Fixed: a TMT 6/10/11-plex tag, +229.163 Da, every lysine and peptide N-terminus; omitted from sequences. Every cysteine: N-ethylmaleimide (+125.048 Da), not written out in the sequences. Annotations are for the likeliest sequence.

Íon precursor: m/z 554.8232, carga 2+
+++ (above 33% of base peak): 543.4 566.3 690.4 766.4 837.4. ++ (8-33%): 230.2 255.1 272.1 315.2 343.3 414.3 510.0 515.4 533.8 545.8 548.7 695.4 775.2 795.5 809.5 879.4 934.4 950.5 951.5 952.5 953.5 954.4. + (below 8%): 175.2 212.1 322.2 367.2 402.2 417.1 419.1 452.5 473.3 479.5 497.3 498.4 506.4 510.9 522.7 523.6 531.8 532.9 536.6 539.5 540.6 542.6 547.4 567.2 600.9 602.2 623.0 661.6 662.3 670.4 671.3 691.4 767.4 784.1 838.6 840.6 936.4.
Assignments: 837.4 b5, 566.3 y4, 543.4 b3, 766.4 y6, 690.4 b4, 545.8 parent-H2O++, 255.1 y2-NH3, 343.3 b1, 809.5 a5, 414.3 b2, 315.2 a1, 695.4 y5, 272.1 y2, 515.4 a3, 767.4 y6 M+1, 419.1 y3, 567.2 y4 M+1, 175.2 y1, 691.4 b4 M+1, 402.2 y3-NH3, 838.6 b5 M+1
Candidate: IAEFFPR
Assignment confidence: 99%
Modifications: only the fixed ones
Elemental formula: C51[13C]4H82N11[15N]O12
Calculated monoisotopic mass: 1107.6280 Da
Protein's organism: Mus musculus

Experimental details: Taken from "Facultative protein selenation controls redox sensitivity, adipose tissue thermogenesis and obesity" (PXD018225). Derived from Mus musculus. Tissue homogenized with TCEP and iodoacetamide or NEM alkylation, LysC/trypsin digestion, C18 SPE; nanoLC C18 180 min gradient, data-dependent MS/MS on Orbitrap (Fusion/Velos), some experiments with TMT SPS-MS3 quantitation. Proteolytic enzyme: trypsin. MS/MS on LTQ Orbitrap Velos, fragmentation by CID. Fragment tolerance: 0.5 m/z.